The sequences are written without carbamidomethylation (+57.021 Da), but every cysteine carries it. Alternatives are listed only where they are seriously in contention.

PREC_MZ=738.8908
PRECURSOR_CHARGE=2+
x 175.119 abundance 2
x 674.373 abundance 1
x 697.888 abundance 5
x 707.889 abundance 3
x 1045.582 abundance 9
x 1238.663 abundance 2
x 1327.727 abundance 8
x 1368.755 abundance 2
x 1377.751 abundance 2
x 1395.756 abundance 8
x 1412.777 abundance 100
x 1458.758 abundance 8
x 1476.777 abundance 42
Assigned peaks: y1 +R = 175.119, y10 = 1045.582, b12-64 = 1238.663, precursor = 1476.777
ID: QM(ox)RPGAFLVNTAR, 0.60 / something else, 0.40

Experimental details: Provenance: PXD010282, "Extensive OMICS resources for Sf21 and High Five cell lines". Species listed for the study: Spodoptera frugiperda and Trichoplusia ni. Experimental condition: strain: High Five; material: cells; extract: tryptic peptides, high pH reversed-phase prefractionated; method: MaxQuant Andromeda peak list, HCD FTMS. The digestion used trypsin. Peaks come from MaxQuant's processed lists, in which most multiply charged fragments are given as 1+.